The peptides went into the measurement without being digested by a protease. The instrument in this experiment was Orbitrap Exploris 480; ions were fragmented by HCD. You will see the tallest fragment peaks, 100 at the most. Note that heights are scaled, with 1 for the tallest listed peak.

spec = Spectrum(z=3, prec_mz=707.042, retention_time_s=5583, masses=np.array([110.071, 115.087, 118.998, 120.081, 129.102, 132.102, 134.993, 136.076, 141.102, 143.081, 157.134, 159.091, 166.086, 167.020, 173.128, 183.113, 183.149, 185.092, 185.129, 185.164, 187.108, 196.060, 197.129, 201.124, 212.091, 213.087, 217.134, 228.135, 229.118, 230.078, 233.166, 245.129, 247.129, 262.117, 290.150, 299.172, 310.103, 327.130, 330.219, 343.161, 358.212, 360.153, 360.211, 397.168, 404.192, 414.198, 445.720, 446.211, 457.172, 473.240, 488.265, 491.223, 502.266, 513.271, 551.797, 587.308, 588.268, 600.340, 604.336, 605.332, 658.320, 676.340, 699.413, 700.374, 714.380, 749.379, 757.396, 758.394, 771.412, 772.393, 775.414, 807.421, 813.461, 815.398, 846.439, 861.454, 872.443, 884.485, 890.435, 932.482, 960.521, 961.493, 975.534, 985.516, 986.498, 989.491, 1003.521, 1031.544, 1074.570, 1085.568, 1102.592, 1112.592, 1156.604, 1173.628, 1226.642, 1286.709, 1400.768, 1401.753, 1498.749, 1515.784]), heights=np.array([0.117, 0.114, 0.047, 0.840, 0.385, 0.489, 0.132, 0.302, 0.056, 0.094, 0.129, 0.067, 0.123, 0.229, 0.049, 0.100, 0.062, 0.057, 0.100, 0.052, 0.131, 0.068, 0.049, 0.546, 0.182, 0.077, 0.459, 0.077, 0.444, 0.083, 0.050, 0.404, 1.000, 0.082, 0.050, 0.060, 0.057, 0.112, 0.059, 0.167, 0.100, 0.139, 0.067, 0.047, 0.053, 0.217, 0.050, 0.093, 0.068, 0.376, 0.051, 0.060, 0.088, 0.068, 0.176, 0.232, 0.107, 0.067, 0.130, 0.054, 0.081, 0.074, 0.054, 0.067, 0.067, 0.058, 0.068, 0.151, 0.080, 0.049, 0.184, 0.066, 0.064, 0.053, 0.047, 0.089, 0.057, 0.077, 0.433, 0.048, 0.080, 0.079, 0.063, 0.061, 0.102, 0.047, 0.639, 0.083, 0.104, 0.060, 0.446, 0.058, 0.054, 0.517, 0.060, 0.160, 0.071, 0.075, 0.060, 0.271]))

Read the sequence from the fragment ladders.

Precursor m/z 707.042 at 3+ works out to 2118.104 Da neutral mass.

y series, reading in from the C-terminus, initial value water plus a proton (19.018):
y1 132.102: +113.084 = L/I
y2 247.129: +115.027 = D
y3 360.211: +113.082 = L/I
y5 604.336: +244.125 = possibly F + P, or L/I + M
Beyond the last y ion, up to the whole peptide (MH+): 1514.78 = a gap (residues unknown)

The b ions, taken from the N-terminus, build up from a proton (1.007):
b2 143.081: +142.074 = possibly A + A
b3 290.150: +147.069 = F
b4 404.192: +114.042 = N
b5 491.223: +87.031 = S
b7 676.340: +185.117 = possibly G + K
b8 775.414: +99.074 = V
b9 890.435: +115.021 = D
b10 1003.521: +113.086 = L/I
b11 1102.592: +99.071 = V
b12 1173.628: +71.036 = A
b13 1286.709: +113.081 = L/I
b14 1400.768: +114.059 = N
b15 1515.784: +115.016 = D

From these steps alone: <142.074>FNS<185.117>VDLVALND<244.125>LDL. Mass does not tell L from I, so L stands for either.

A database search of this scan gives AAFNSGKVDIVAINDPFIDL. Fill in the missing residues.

142.074: AA, 142.074 by calculation
185.117: GK, 185.116 by calculation
244.125: PF, 244.121 by calculation
The whole peptide comes to 2118.100 Da, against 2118.104 measured.

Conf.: firm, 99%
Ion assignments: 132.102 y(1), 247.129 y(2), 360.211 y(3), 604.336 y(5), 143.081 b(2), 290.150 b(3), 404.192 b(4), 491.223 b(5), 676.340 b(7), 775.414 b(8), 890.435 b(9), 445.720 b(9)^2, 1003.521 b(10), 502.266 b(10)^2, 1102.592 b(11), 551.797 b(11)^2, 1173.628 b(12), 1286.709 b(13), 1400.768 b(14), 1515.784 b(15), 758.394 b(15)^2, 229.118 y(2)-H2O, 815.398 y(7)-H2O, 757.396 b(8)-H2O, 985.516 b(10)-H2O, 986.498 b(10)-NH3, 1085.568 b(11)-NH3, 1156.604 b(12)-NH3, 1498.749 b(15)-NH3, 749.379 b(15)-H2O^2, 115.087 a(2), 157.134 AI-CO internal, 185.092 DP-CO internal, 185.129 AI internal, 213.087 DP internal, 217.134 PF-CO internal, 228.135 IN internal, 230.078 ND internal, 245.129 PF internal, 262.117 FN internal, 299.172 AIN internal, 327.130 NDP internal, 343.161 IND internal, 358.212 PFI internal, 360.153 DPF internal, 414.198 AIND internal, 473.240 DPFI internal, 120.081 Imm-F